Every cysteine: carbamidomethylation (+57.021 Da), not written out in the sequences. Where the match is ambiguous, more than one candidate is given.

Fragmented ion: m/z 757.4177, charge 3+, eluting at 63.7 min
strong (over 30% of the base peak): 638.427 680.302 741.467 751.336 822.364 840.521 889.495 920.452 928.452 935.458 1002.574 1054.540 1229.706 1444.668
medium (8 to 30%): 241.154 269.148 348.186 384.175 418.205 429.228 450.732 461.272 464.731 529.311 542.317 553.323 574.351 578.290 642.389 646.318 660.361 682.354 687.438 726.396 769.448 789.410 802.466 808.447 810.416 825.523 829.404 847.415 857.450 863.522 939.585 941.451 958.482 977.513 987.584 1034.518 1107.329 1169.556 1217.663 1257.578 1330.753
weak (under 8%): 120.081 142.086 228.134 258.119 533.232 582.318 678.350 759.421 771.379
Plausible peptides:
1. VM[Oxidation]GKDVPNAINILSDILLNSK - 0.99
Mods: oxidation on M2
Calculated mass: 2269.2352 Da
Intensity explained: 26%
Backbone bonds with an ion: 11 of 20
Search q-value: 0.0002
Protein: mitochondrial processing peptidase (PPAR00522_LOCUS13793, A0A7S0V6E6)
Residues: 146-166
Precursor neutral mass: 2269.231 Da
Fragment assignments: y(3) at 348.186 | y(4) at 461.272 | b(9)^2 at 464.731 | y(5) at 574.351 | b(11)^2 at 578.290 | b(6) at 646.318 | y(6) at 687.438 | y(7) at 802.466 | y(8) at 889.495 | b(9) at 928.452 | y(9) at 1002.574 | y(11) at 1229.706

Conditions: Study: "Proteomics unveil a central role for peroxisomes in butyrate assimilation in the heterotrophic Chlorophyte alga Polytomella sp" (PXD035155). Source organism: Polytomella sp. SAG 198.80. Experimental condition: strain: SAG 198.80; material: cells; medium: HBP medium with butyrate (1 gC/L); time: exponential growth phase. Cleaved with trypsin. Spectra were acquired on Q Exactive HF.